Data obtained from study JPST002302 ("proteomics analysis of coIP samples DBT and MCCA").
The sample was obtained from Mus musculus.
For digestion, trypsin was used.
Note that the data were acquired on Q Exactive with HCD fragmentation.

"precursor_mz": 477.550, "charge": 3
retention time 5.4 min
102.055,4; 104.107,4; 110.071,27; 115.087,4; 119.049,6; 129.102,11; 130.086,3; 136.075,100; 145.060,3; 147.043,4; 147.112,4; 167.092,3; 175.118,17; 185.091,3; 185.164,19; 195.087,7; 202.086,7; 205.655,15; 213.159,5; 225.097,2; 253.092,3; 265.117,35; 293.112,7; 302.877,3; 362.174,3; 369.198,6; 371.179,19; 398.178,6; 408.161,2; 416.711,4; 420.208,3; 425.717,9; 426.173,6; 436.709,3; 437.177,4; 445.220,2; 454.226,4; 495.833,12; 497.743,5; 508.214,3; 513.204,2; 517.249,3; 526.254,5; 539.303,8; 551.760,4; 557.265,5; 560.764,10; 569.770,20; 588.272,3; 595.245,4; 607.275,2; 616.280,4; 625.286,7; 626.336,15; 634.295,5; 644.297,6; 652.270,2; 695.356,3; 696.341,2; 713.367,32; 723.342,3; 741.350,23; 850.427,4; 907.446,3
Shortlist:
1) YESGSGHSSGLGHR: 99%
Calculated mass: 1429.6335 Da; Intensity explained: 63%; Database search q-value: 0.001; Protein match: Hornerin (HRNR, Q86YZ3); Taxon: Homo sapiens; Precursor neutral mass: 1429.628 Da; Specificity: one end was not made by the enzyme; Order not fixed by the main ion series: G10-L11, G12-H13
Peaks accounted for:
- 175.118: y1
- 369.198: y3
- 539.303: y5
- 626.336: y6
- 713.367: y7
- 850.427: y8
- 425.717: y8(2+)
- 907.446: y9
- 454.226: y9(2+)
- 497.743: y10(2+)
- 526.254: y11(2+)
- 569.770: y12(2+)
- 634.295: y13(2+)
- 293.112: b2
- 695.356: y7-18
- 696.341: y7-17
- 416.711: y8-18(2+)
- 445.220: y9-18(2+)
- 517.249: y11-18(2+)
- 560.764: y12-18(2+)
- 625.286: y13-18(2+)
- 265.117: a2
- 145.060: internal-SG
- 167.092: internal-GH-28
- 195.087: internal-GH
- 225.097: internal-HS
- 102.055: imm(E)
- 110.071: imm(H)
- 136.075: imm(Y)